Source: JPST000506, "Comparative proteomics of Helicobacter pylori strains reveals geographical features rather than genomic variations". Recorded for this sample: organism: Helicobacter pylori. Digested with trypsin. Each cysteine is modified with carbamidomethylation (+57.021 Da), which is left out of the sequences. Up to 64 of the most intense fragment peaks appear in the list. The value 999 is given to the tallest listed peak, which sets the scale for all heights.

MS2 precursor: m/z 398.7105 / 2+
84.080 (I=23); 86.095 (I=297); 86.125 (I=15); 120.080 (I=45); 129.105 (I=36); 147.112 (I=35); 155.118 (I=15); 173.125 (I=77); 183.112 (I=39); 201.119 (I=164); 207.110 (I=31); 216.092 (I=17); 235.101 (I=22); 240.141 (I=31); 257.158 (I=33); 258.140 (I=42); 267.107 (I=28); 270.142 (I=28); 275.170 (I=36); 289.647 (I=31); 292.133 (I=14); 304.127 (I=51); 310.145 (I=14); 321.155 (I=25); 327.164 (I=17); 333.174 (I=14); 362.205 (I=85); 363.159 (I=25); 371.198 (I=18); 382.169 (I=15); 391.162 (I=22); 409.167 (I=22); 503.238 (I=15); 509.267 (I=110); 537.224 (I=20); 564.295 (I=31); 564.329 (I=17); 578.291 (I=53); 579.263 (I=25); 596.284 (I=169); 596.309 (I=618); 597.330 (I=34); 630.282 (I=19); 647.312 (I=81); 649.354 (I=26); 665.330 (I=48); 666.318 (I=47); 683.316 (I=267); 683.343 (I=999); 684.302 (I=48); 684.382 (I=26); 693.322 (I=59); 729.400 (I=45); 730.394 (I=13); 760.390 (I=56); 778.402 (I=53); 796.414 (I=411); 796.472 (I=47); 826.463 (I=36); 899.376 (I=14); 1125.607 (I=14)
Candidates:
* LSSFSQK [very high, 99%]
PTMs: none | Molecular formula: C35H57N9O12 | Theoretical neutral mass: 795.4127 Da | Error: -7.8 ppm | Matched intensity: 55% | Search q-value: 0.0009 | Protein match: Lipopolysaccharide biosynthesis protein (C2R92_01395, A0A2T6SXF9) | Protein's organism: Helicobacter pylori | Measured neutral mass: 795.406 Da | Stretches of unproven order: none
Identified fragments:
84.080 (I=23) [imm. K-NH3]; 86.095 (I=297) [imm. L/I]; 86.125 (I=15) [?]; 120.080 (I=45) [imm. F]; 129.105 (I=36) [?]; 147.112 (I=35) [y1]; 155.118 (I=15) [?]; 173.125 (I=77) [a2]; 183.112 (I=39) [b2-H2O]; 201.119 (I=164) [?]; 207.110 (I=31) [?]; 216.092 (I=17) [?]; 235.101 (I=22) [?]; 240.141 (I=31) [?]; 257.158 (I=33) [?]; 258.140 (I=42) [y2-NH3]; 267.107 (I=28) [?]; 270.142 (I=28) [b3-H2O]; 275.170 (I=36) [y2]; 289.647 (I=31) [y5-H2O^2]; 292.133 (I=14) [?]; 304.127 (I=51) [?]; 310.145 (I=14) [?]; 321.155 (I=25) [?]; 327.164 (I=17) [?]; 333.174 (I=14) [?]; 362.205 (I=85) [y3]; 363.159 (I=25) [?]; 371.198 (I=18) [?]; 382.169 (I=15) [?]; 391.162 (I=22) [?]; 409.167 (I=22) [?]; 503.238 (I=15) [?]; 509.267 (I=110) [y4]; 537.224 (I=20) [?]; 564.295 (I=31) [?]; 564.329 (I=17) [?]; 578.291 (I=53) [y5-H2O]; 579.263 (I=25) [?]; 596.284 (I=169) [?]; 596.309 (I=618) [y5]; 597.330 (I=34) [?]; 630.282 (I=19) [?]; 647.312 (I=81) [?]; 649.354 (I=26) [?]; 665.330 (I=48) [y6-H2O]; 666.318 (I=47) [y6-NH3]; 683.316 (I=267) [?]; 683.343 (I=999) [y6]; 684.302 (I=48) [?]; 684.382 (I=26) [?]; 693.322 (I=59) [?]; 729.400 (I=45) [?]; 730.394 (I=13) [?]; 760.390 (I=56) [?]; 778.402 (I=53) [?]; 796.414 (I=411) [?]; 796.472 (I=47) [?]; 826.463 (I=36) [?]; 899.376 (I=14) [?]; 1125.607 (I=14) [?]